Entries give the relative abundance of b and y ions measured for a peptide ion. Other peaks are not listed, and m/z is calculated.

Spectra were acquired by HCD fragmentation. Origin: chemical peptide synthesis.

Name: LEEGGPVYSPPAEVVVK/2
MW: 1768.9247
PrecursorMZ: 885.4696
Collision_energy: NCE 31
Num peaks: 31
147.113 68 y1
243.134 254 b2
246.181 85 y2
345.250 89 y3
372.177 48 b3
419.755 41 y8++
444.318 93 y4
486.219 50 b5
544.803 2 y10++
573.361 37 y5
583.272 23 b6
594.337 27 y11++
642.864 62 y12++
644.398 15 y6
671.374 5 y13++
682.341 62 b7
741.451 106 y7
764.406 5 y15++
838.503 999 y8
845.404 36 b8
925.535 569 y9
932.436 30 b9
1088.599 418 y10
1187.667 49 y11
1284.720 157 y12
1326.621 12 b13
1341.741 49 y13
1398.763 62 y14
1425.690 6 b14
1527.805 21 y15
1656.848 2 y16

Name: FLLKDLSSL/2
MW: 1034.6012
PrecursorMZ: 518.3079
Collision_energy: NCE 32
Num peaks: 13
132.102 510 y1
219.134 611 y2
261.160 556 b2
306.166 55 y3
374.244 73 b3
534.277 23 y5
617.366 156 b5
662.372 298 y6
730.450 146 b6
775.456 999 y7
817.482 142 b7
888.540 154 y8
904.514 115 b8

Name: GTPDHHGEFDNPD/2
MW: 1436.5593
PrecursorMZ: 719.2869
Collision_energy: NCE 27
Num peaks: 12
159.076 40 b2
231.098 999 y2
345.140 90 y3
547.220 34 b10++
604.242 200 b11++
640.252 239 y11++
645.274 40 b6
652.768 76 b12++
831.338 48 b8
1093.433 109 b10
1207.476 380 b11
1279.497 54 y11

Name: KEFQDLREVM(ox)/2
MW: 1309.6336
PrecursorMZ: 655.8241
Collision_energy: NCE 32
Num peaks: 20
166.053 431 y1
258.145 232 b2
265.122 77 y2
405.213 163 b3
459.246 46 b7++
523.767 215 b8++
527.255 24 y8++
533.272 51 b4
550.265 147 y4
573.301 371 b9++
648.299 314 b5
663.349 624 y5
761.383 84 b6
778.376 442 y6
906.435 355 y7
917.484 51 b7
1046.526 115 b8
1053.503 999 y8
1145.595 111 b9
1182.546 512 y9

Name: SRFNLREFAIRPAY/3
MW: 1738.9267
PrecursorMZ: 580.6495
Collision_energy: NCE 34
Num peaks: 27
182.081 427 y1
244.140 246 b2
253.118 97 y2
309.672 25 b5++
310.182 16 y5++
345.700 10 y6++
350.171 547 y3
387.722 605 b6++
391.209 59 b3
419.235 22 y7++
452.243 313 b7++
505.252 400 b4
506.272 250 y4
525.778 157 b8++
561.296 999 b9++
561.806 437 y9++
617.838 241 b10++
618.336 379 b5
618.348 379 y10++
619.356 299 y5
675.370 320 y11++
690.393 315 y6
695.889 62 b11++
748.904 760 y12++
779.934 8 b13++
837.462 234 y7
966.504 225 y8

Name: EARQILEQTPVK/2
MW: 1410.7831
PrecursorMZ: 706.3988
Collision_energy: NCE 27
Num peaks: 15
147.113 444 y1
343.234 999 y3
444.282 102 y4
485.247 96 b4
535.285 90 b9++
572.340 114 y5
583.812 96 b10++
641.878 676 y11++
701.383 175 y6
711.415 171 b6
814.467 125 y7
840.457 287 b7
968.516 216 b8
1069.564 877 b9
1265.685 213 b11

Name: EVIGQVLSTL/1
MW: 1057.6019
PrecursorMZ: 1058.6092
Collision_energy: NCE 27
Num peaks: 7
342.202 92 b3
527.282 379 b5
626.351 999 b6
717.414 125 y7
739.435 432 b7
826.467 422 b8
927.515 431 b9

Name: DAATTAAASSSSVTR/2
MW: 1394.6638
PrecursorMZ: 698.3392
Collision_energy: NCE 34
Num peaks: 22
175.119 145 y1
187.071 569 b2
258.108 469 b3
276.167 73 y2
359.156 180 b4
375.235 30 y3
460.204 48 b5
462.267 78 y4
468.741 7 y10++
531.241 72 b6
549.299 134 y5
602.278 53 b7
636.331 276 y6
640.826 6 y14++
673.315 21 b8
723.363 706 y7
794.400 842 y8
865.437 999 y9
936.474 637 y10
1037.522 436 y11
1138.570 139 y12
1209.607 19 y13

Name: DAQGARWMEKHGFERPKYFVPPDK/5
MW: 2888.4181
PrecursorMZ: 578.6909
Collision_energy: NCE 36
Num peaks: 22
147.113 569 y1
187.071 391 b2
228.626 173 y4++
262.140 130 y2
300.148 12 b6++
315.130 40 b3
359.193 422 y3
372.151 8 b4
456.245 999 y4
497.274 10 y8++
555.314 40 y5
572.967 333 y14+++
599.290 25 b6
615.665 52 y15+++
623.851 15 y10++
658.679 13 y16+++
688.372 20 y11++
702.359 49 y17+++
761.906 24 y12++
764.386 17 y18+++
790.417 169 y13++
858.946 61 y14++

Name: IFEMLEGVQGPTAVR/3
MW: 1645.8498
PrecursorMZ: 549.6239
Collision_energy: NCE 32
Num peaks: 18
175.119 161 y1
261.160 292 b2
274.187 168 y2
345.224 68 y3
364.706 38 y7++
390.202 251 b3
446.272 85 y4
507.272 130 y10++
521.243 158 b4
543.325 372 y5
563.814 37 y11++
600.346 999 y6
634.327 99 b5
728.405 519 y7
820.391 207 b7
884.495 216 y9
1013.537 141 y10
1126.621 65 y11

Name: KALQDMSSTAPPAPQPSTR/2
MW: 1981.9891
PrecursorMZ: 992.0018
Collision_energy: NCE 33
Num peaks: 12
175.119 190 y1
200.139 59 b2
276.167 39 y2
313.223 60 b3
363.199 55 y3
460.251 217 y4
556.309 87 b5
685.363 308 y6
756.400 50 y7
774.381 35 b7
853.453 178 y8
950.505 999 y9

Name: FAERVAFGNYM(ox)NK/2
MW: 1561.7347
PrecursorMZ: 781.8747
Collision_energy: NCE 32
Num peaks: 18
147.113 371 y1
219.113 78 b2
261.156 739 y2
408.191 291 y3
496.751 75 b9++
504.257 171 b4
571.254 130 y4
578.283 76 b10++
603.325 173 b5
608.301 73 y10++
674.362 468 b6
742.319 182 y6
821.430 504 b7
878.452 220 b8
889.387 157 y7
960.424 65 y8
992.495 999 b9
1155.558 695 b10